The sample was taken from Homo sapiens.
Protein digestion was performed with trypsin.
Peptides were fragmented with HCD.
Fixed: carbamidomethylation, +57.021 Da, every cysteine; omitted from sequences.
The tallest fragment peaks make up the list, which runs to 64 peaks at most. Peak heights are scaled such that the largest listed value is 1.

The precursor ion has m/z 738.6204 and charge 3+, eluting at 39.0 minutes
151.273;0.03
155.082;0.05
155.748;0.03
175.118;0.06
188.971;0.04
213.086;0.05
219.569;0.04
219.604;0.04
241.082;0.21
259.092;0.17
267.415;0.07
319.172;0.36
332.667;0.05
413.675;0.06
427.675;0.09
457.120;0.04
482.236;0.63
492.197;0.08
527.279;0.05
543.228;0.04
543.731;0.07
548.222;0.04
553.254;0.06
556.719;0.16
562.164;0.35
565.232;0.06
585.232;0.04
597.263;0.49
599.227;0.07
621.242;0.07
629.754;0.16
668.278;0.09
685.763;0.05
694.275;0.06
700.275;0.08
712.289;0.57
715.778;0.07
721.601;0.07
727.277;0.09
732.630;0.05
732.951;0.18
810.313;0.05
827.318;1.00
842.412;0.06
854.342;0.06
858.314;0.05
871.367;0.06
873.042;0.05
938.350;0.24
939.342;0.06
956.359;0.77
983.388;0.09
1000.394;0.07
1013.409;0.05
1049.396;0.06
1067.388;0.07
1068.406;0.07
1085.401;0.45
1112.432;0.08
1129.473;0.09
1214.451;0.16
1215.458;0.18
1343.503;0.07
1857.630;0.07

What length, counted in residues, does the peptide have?
It contains 18 residues.

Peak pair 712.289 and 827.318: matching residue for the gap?
The step is 115.029; aspartate (D) has residue mass 115.027 and matches it.

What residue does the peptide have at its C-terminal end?
Arginine (R)

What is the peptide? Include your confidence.
(carb)-KFNHDGEEEEEDDDYGSR
ID confidence: high

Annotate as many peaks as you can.
y1 (175.118) | internal EE-H2O (241.082) | internal EE (259.092) | b2 (319.172) | b7-NH3(2+) (427.675) | y4 (482.236) | b8-NH3(2+) (492.197) | b4-NH3 (553.254) | b9-NH3(2+) (556.719) | b9(2+) (565.232) | y5 (597.263) | b10-NH3(2+) (621.242) | b10(2+) (629.754) | b5-NH3 (668.278) | b11-NH3(2+) (685.763) | b11(2+) (694.275) | y6 (712.289) | precursor-NH3(3+) (732.951) | y7 (827.318) | b7-NH3 (854.342) | b7 (871.367) | y8-H2O (938.350) | y8-NH3 (939.342) | y8 (956.359) | b8-NH3 (983.388) | y9-H2O (1067.388) | y9 (1085.401) | b9-NH3 (1112.432) | y10 (1214.451) | y10 M+1 (1215.458) | y11 (1343.503)